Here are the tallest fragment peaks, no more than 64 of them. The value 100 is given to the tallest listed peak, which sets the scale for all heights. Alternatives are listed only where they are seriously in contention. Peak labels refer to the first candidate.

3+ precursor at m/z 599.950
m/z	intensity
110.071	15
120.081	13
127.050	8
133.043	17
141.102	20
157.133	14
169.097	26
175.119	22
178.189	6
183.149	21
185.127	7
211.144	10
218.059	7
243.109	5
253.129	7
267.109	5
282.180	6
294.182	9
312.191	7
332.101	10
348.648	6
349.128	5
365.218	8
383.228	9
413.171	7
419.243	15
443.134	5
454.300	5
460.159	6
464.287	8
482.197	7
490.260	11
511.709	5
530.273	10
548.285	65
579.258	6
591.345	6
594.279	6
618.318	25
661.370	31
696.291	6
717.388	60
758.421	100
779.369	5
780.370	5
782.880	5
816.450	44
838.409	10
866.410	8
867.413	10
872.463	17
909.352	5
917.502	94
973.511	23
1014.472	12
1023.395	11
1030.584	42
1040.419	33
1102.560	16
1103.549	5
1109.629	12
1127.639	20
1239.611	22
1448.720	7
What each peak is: y1 +R at 175.119 | y3 +ML at 419.243 | y4 +E at 548.285 | y5 +L at 661.370 | y6 +P at 758.421 | y7 +N at 872.463 | y8 +T at 973.511 | y9 +E at 1102.560 | y10 +H at 1239.611 | b2 +C[+57.0215]G at 218.059 | b3 +N at 332.101 | b4 +Q at 460.159 | b6 +VH at 696.291 | b6^2 at 348.648 | b7^2 +E at 413.171 | b9 +TN at 1040.419 | y4-H2O at 530.273 | y12-H2O at 1448.720 | b4-NH3 at 443.134 | b8-NH3 at 909.352 | b9-NH3 at 1023.395 | b9-H2O^2 at 511.709 | a1 at 133.043 | precursor-NH3^3 at 594.279 | internal PL-CO at 183.149 | internal PL at 211.144 | internal NQ at 243.109 | internal HE at 267.109 | internal HETN at 482.197 | imm H at 110.071
Peptide: C[+57.0215]GNQVHETNPLEMLR (high)
Modifications: carbamidomethylation on C1 | Calculated mass: 1796.8298 Da | Intensity explained: 49% | Bonds covered: 12 of 14 | Precursor neutral mass: 1796.828 Da

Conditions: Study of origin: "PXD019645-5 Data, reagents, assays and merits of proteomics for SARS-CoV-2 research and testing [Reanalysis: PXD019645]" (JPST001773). Digestion: trypsin. The experiment used Orbitrap Fusion Lumos as its mass spectrometer.